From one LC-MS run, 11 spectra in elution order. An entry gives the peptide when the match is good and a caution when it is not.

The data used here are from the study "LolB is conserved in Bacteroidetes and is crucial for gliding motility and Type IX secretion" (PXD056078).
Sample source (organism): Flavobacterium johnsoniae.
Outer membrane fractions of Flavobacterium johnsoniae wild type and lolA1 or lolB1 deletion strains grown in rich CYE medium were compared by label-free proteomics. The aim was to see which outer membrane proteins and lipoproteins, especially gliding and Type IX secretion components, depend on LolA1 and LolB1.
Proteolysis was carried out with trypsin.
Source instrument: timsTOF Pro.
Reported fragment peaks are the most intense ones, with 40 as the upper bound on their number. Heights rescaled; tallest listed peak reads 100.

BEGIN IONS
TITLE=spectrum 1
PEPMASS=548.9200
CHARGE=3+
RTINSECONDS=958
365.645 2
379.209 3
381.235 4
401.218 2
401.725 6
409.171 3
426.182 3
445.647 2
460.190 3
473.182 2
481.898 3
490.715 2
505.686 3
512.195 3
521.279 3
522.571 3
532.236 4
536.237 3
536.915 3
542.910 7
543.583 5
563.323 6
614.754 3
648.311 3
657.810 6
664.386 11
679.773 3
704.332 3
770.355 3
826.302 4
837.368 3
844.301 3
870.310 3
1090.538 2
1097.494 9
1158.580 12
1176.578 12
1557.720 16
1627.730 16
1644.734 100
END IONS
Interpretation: SDEHSNSSHTFQLR - strong
Peak labels: 563.323 y4, 664.386 y5, 401.218 y6^2, 1176.578 y10, 1557.720 y13, 844.301 b8, 1158.580 y10-H2O, 648.311 y11-H2O^2, 770.355 y13-H2O^2, 826.302 b8-H2O, 542.910 precursor-H2O^3, 1644.734 precursor

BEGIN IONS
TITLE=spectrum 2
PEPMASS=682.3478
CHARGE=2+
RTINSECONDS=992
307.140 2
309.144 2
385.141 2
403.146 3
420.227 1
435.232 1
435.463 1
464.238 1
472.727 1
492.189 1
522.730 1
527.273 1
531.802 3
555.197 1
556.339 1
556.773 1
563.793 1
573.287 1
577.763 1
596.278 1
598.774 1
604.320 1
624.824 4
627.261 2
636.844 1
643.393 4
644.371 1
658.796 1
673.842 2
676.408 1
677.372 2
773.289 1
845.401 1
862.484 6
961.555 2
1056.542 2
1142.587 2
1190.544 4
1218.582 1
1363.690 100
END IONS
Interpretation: DGETVGKGTVIC(cam)K - very strong
Peak labels: 307.140 y2, 420.227 y3, 677.372 y6, 862.484 y8, 961.555 y9, 531.802 y10^2, 624.824 y12^2, 403.146 b4, 845.401 b9, 385.141 b4-H2O, 673.842 precursor-NH3^2, 1363.690 precursor

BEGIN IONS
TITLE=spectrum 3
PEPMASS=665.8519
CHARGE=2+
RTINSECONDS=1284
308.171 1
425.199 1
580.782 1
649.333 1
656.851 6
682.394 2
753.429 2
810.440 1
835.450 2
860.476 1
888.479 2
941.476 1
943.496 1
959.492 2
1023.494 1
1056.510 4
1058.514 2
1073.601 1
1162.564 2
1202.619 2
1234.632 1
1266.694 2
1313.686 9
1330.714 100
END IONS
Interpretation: RDLSPLAGMDKK - strong
Peak labels: 649.333 y6, 682.394 b6, 753.429 b7, 810.440 b8, 941.476 b9, 1056.510 b10, 656.851 precursor-H2O^2, 1330.714 precursor

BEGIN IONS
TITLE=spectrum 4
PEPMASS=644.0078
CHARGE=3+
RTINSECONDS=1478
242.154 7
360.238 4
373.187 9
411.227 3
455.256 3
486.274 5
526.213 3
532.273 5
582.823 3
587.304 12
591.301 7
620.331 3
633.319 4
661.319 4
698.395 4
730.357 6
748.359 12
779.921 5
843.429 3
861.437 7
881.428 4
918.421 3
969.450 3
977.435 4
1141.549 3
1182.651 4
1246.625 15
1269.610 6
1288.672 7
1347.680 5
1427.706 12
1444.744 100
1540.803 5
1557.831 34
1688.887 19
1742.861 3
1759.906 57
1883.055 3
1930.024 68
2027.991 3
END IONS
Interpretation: AVAMLPTKQELSEGDKGR - very strong
Peak labels: 360.238 y3, 661.319 y6, 748.359 y7, 861.437 y8, 1246.625 y11, 1347.680 y12, 1444.744 y13, 1557.831 y14, 1688.887 y15, 1759.906 y16, 587.304 y16^3, 620.331 y17^3, 242.154 b3, 373.187 b4, 486.274 b5, 1182.651 b11, 730.357 y7-H2O, 843.429 y8-H2O, 1427.706 y13-NH3, 1540.803 y14-NH3, 1742.861 y16-NH3, 582.823 b11-H2O^2

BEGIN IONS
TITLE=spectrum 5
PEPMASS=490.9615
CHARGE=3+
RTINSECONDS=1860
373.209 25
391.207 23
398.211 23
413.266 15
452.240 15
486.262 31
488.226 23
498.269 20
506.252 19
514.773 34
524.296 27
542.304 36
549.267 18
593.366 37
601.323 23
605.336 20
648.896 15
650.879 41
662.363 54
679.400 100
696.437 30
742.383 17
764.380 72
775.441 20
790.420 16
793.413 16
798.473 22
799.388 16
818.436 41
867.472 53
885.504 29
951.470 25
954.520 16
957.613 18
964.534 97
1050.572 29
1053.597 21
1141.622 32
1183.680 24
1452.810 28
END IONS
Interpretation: IGDKTFIHTVVLK - strong
Peak labels: 696.437 y6, 593.366 y10^2, 650.879 y11^2, 679.400 y12^2, 662.363 b6, 775.441 b7, 498.269 b9-H2O^2

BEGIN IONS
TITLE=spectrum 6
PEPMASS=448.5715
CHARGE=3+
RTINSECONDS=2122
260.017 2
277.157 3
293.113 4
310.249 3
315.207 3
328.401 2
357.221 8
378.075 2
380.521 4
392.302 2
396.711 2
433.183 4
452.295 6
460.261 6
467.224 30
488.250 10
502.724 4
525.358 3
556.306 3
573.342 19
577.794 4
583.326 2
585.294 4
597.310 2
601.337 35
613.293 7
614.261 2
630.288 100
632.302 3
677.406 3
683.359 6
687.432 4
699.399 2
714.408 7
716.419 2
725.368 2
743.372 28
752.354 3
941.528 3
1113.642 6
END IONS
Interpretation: KLDMIIYYER - very strong
Peak labels: 467.224 y3, 630.288 y4, 743.372 y5, 488.250 b4, 601.337 b5, 585.294 b9^2, 725.368 y5-H2O, 583.326 b5-H2O, 460.261 a4, 573.342 a5, 293.113 internal YE

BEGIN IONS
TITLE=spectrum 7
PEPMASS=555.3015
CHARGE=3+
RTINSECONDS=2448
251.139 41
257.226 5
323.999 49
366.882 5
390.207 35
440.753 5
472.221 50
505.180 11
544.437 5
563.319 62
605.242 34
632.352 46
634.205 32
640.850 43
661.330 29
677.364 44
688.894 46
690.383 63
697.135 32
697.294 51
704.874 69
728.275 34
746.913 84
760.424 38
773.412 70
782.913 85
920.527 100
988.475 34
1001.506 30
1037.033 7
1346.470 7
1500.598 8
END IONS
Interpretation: unidentified

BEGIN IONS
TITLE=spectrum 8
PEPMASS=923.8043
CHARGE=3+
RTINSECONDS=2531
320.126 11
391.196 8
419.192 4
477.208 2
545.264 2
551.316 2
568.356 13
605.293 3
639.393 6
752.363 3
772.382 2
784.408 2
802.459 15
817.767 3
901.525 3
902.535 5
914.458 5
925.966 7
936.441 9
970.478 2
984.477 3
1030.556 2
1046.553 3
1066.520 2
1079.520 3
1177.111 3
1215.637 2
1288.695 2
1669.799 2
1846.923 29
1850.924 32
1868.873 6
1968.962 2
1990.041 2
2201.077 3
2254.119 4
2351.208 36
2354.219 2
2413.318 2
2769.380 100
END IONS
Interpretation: FGDVPYTDKFLAQADAEVYAPAKPR - strong
Peak labels: 568.356 y5, 639.393 y6, 802.459 y7, 901.525 y8, 1030.556 y9, 1990.041 y18, 2351.208 y21, 320.126 b3, 419.192 b4, 1868.873 b17, 984.477 b18^2, 391.196 a4, 2769.380 precursor, 605.293 internal PYTDK, 752.363 internal PYTDKF

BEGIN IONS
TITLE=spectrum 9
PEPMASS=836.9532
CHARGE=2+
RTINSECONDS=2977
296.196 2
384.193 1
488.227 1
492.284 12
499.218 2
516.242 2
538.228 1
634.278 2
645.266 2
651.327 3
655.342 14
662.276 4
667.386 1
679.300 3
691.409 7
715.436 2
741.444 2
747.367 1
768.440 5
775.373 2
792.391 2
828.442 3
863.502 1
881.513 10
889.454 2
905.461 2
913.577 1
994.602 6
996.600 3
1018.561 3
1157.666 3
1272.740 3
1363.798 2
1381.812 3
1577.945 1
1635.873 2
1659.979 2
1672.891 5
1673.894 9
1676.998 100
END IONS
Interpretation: LSSNNYILIYPFTK - strong
Peak labels: 492.284 y4, 655.342 y5, 768.440 y6, 881.513 y7, 994.602 y8, 1157.666 y9, 516.242 b5, 679.300 b6, 792.391 b7, 1018.561 b9, 863.502 y7-H2O, 384.193 b4-H2O, 499.218 b5-NH3, 662.276 b6-NH3, 775.373 b7-NH3, 828.442 precursor-NH3^2, 1672.891 precursor, 1673.894 precursor+i

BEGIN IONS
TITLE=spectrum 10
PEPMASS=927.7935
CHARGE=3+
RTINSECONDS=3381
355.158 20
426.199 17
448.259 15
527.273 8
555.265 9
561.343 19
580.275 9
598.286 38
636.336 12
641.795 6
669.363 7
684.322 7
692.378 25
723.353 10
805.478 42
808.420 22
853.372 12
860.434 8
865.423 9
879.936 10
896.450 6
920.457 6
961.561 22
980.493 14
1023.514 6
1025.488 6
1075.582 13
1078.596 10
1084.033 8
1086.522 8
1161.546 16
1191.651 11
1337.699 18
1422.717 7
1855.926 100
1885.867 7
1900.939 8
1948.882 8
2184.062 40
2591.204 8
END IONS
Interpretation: TAPQEAPISEQEYFDNGVLMIAMVK - strong
Peak labels: 448.259 y4, 561.343 y5, 692.378 y6, 805.478 y7, 961.561 y9, 1075.582 y10, 1337.699 y12, 669.363 y12^2, 2184.062 y19, 598.286 b6, 808.420 b8, 1084.033 y19-NH3^2, 2591.204 y23-H2O, 580.275 b6-H2O, 426.199 internal APQE, 636.336 internal PQEAPI, 684.322 internal PISEQE

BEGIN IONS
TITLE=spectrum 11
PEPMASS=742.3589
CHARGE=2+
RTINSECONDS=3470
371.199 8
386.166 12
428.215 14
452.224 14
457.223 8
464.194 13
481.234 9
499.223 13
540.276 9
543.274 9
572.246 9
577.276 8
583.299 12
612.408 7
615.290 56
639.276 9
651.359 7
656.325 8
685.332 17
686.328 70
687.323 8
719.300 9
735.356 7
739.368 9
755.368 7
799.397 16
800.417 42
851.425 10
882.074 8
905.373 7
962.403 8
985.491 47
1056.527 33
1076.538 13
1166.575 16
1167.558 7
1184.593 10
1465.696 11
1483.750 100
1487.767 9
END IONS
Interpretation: IGEQAWIAYYNR - strong
Peak labels: 452.224 y3, 615.290 y4, 686.328 y5, 985.491 y7, 1056.527 y8, 1184.593 y9, 428.215 b4, 685.332 b6, 1167.558 y9-NH3, 386.166 internal GEQA